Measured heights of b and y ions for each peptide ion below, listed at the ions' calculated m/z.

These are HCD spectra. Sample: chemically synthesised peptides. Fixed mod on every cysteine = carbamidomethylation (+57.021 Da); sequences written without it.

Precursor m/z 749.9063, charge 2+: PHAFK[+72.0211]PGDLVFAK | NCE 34
147.113 <27%> (y1); 218.150 <25%> (y2); 235.119 <100%> (b2); 306.156 <17%> (b3); 365.218 <24%> (y3); 453.224 <6%> (b4);
461.725 <15%> (b8 2+); 464.287 <10%> (y4); 518.267 <6%> (b9 2+); 577.371 <7%> (y5); 653.341 <24%> (b5); 701.380 <14%> (y12 2+);
749.419 <73%> (y7); 846.472 <60%> (y8); 922.442 <16%> (b8); 1035.526 <19%> (b9); 1046.588 <11%> (y9); 1134.594 <14%> (b10);
1193.656 <16%> (y10); 1264.694 <33%> (y11); 1352.700 <4%> (b12)

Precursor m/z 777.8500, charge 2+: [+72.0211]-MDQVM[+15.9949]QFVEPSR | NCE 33
175.119 <19%> (y1); 262.151 <3%> (y2); 359.204 <100%> (y3); 488.246 <51%> (y4); 587.315 <25%> (y5); 734.383 <24%> (y6);
862.442 <25%> (y7); 1009.477 <35%> (y8); 1108.546 <15%> (y9); 1236.604 <3%> (y10); 1351.631 <11%> (y11)

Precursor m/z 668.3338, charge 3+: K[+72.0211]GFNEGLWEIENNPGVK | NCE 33
147.113 <35%> (y1); 246.181 <9%> (y2); 258.145 <19%> (b2); 324.653 <8%> (b5 2+); 400.255 <100%> (y4); 405.213 <23%> (b3);
502.745 <9%> (b8 2+); 514.298 <23%> (y5); 519.256 <10%> (b4); 628.341 <48%> (y6); 648.299 <11%> (b5); 705.320 <15%> (b6);
757.384 <98%> (y7); 802.373 <15%> (b13 2+); 818.404 <28%> (b7); 870.468 <94%> (y8); 999.511 <35%> (y9); 1133.526 <14%> (b9);
1185.590 <15%> (y10)

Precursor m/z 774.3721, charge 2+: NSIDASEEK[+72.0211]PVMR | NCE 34
175.119 <100%> (y1); 202.082 <32%> (b2); 306.159 <6%> (y2); 315.166 <16%> (b3); 502.281 <28%> (y4); 702.397 <24%> (y5);
831.439 <18%> (y6); 960.482 <19%> (y7); 1047.514 <56%> (y8); 1118.551 <36%> (y9); 1233.578 <77%> (y10); 1346.662 <11%> (y11)

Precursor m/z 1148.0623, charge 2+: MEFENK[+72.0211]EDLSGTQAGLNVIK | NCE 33
147.113 <35%> (y1); 260.197 <43%> (y2); 261.090 <100%> (b2); 359.265 <18%> (y3); 408.159 <36%> (b3); 473.308 <47%> (y4);
586.392 <17%> (y5); 643.414 <56%> (y6); 651.244 <25%> (b5); 714.451 <39%> (y7); 842.509 <17%> (y8); 851.360 <22%> (b6);
943.557 <14%> (y9); 1000.579 <42%> (y10); 1087.611 <62%> (y11); 1200.695 <23%> (y12); 1315.722 <27%> (y13); 1444.764 <34%> (y14)

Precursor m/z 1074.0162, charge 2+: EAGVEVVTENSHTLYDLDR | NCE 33
175.119 <100%> (y1); 201.087 <12%> (b2); 258.108 <42%> (b3); 290.146 <14%> (y2); 357.177 <32%> (b4); 403.230 <28%> (y3);
486.219 <23%> (b5); 518.257 <21%> (y4); 617.297 <16%> (y10 2+); 681.320 <13%> (y5); 732.342 <14%> (y12 2+); 781.876 <14%> (y13 2+);
794.404 <23%> (y6); 895.452 <24%> (y7); 1009.495 <71%> (y18 2+); 1032.511 <30%> (y8); 1119.543 <32%> (y9); 1233.586 <49%> (y10);
1362.628 <29%> (y11); 1463.676 <96%> (y12); 1562.745 <58%> (y13)

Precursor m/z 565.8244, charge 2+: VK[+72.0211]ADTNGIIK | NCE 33
147.113 <12%> (y1); 260.197 <13%> (y2); 300.192 <28%> (b2); 371.229 <5%> (b3); 373.281 <2%> (y3); 379.688 <1%> (b7 2+);
430.302 <5%> (y4); 486.256 <1%> (b4); 516.290 <16%> (y9 2+); 544.345 <4%> (y5); 587.304 <1%> (b5); 645.393 <17%> (y6);
701.346 <1%> (b6); 758.368 <4%> (b7); 760.420 <27%> (y7); 831.457 <100%> (y8); 871.452 <1%> (b8); 1031.573 <18%> (y9)

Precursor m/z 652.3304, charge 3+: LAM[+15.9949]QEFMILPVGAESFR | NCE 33
175.119 <8%> (y1); 185.128 <1%> (b2); 322.187 <2%> (y2); 332.164 <1%> (b3); 409.219 <6%> (y3); 431.725 <17%> (y8 2+);
460.222 <2%> (b4); 488.267 <1%> (y9 2+); 538.262 <3%> (y4); 589.265 <8%> (b5); 609.299 <4%> (y5); 666.321 <42%> (y6);
736.333 <14%> (b6); 765.389 <17%> (y7); 862.442 <100%> (y8); 867.374 <20%> (b7); 975.526 <6%> (y9); 980.458 <7%> (b8);
1088.610 <2%> (y10)

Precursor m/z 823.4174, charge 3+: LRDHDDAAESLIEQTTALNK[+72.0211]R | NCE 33
175.119 <17%> (y1); 375.235 <5%> (y2); 376.670 <11%> (b6 2+); 385.219 <2%> (b3); 412.188 <16%> (b7 2+); 447.707 <24%> (b8 2+);
489.278 <18%> (y3); 512.228 <30%> (b9 2+); 555.744 <64%> (b10 2+); 602.362 <22%> (y4); 612.286 <14%> (b11 2+); 637.305 <6%> (b5);
668.828 <9%> (b12 2+); 673.399 <31%> (y5); 733.350 <11%> (b13 2+); 752.332 <10%> (b6); 774.447 <35%> (y6); 797.379 <4%> (b14 2+);
823.369 <9%> (b7); 823.441 <100%> (y14 2+); 847.903 <3%> (b15 2+); 875.495 <42%> (y7); 894.406 <10%> (b8); 933.945 <2%> (b17 2+);
1003.553 <33%> (y8); 1023.449 <13%> (b9); 1110.481 <13%> (b10); 1132.596 <50%> (y9); 1147.567 <5%> (b20 2+); 1223.565 <26%> (b11);
1245.680 <21%> (y10); 1336.649 <12%> (b12); 1465.692 <11%> (b13); 1593.750 <2%> (b14)

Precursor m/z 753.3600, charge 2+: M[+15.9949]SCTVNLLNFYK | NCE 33
147.113 <46%> (y1); 235.075 <67%> (b2); 310.176 <56%> (y2); 457.245 <49%> (y3); 571.287 <84%> (y4); 684.372 <69%> (y5);
797.456 <35%> (y6); 911.499 <100%> (y7); 1010.567 <59%> (y8); 1111.615 <63%> (y9)

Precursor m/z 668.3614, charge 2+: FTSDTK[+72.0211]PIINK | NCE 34
147.113 <17%> (y1); 249.123 <22%> (b2); 261.156 <34%> (y2); 374.240 <29%> (y3); 443.274 <2%> (y7 2+); 451.182 <4%> (b4);
487.324 <2%> (y4); 584.377 <100%> (y5); 752.346 <2%> (b6); 784.493 <16%> (y6); 885.540 <18%> (y7); 1000.567 <16%> (y8);
1087.599 <48%> (y9); 1188.647 <9%> (y10)

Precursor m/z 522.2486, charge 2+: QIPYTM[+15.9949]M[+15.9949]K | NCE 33
147.113 <4%> (y1); 242.150 <25%> (b2); 294.148 <9%> (y2); 401.677 <63%> (y6 2+); 441.184 <10%> (y3); 542.231 <32%> (y4);
705.295 <21%> (y5); 802.347 <100%> (y6)

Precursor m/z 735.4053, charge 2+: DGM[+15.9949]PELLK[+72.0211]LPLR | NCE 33
173.056 <6%> (b2); 175.119 <14%> (y1); 288.203 <5%> (y2); 320.091 <24%> (b3); 385.256 <21%> (y3); 498.340 <18%> (y4);
575.863 <15%> (y9 2+); 698.456 <27%> (y5); 811.540 <33%> (y6); 924.624 <25%> (y7); 1053.667 <12%> (y8); 1150.719 <100%> (y9)